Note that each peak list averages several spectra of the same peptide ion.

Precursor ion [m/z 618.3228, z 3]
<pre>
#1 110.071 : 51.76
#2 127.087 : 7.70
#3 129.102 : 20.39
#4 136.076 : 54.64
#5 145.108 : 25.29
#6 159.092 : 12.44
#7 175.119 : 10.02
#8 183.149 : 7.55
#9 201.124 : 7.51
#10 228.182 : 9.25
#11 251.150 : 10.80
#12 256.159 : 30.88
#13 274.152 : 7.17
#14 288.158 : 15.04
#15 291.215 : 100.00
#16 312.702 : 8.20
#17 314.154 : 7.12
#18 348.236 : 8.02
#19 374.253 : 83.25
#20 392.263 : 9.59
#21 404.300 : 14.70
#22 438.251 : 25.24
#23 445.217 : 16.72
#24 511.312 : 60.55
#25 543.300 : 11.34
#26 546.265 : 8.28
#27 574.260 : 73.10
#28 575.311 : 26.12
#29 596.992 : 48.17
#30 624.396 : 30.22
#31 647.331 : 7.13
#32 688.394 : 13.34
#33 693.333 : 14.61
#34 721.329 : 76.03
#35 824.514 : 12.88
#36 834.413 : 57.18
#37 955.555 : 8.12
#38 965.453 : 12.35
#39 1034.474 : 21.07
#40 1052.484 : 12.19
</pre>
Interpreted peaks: {"110.071": "immonium H", "145.108": "intact tag", "201.124": "SI internal", "251.150": "LH internal", "256.159": "y3-CH4SO 2+", "274.152": "b1", "288.158": "y3 2+", "291.215": "y1", "374.253": "y2-CH4SO", "438.251": "y2", "445.217": "b3", "511.312": "y3-CH4SO", "546.265": "a4", "574.260": "b4", "575.311": "y3", "596.992": "precursor-CH4SO 3+", "624.396": "y4-CH4SO", "688.394": "y4", "693.333": "a5", "721.329": "b5", "824.514": "y6-CH4SO", "834.413": "b6", "955.555": "y7-CH4SO", "965.453": "b7", "1034.474": "b8-H2O", "1052.484": "b8"}
Top hit: [iTRAQ4plex]-EGNEFLMSILHM[Oxidation]K[iTRAQ4plex]
Match confidence: 99%
Explained intensity: 82%
Taxon: Plasmodium falciparum
Order not fixed by the main ion series: G2-N3

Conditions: Species of origin: Plasmodium falciparum. Fragmentation mode: HCD.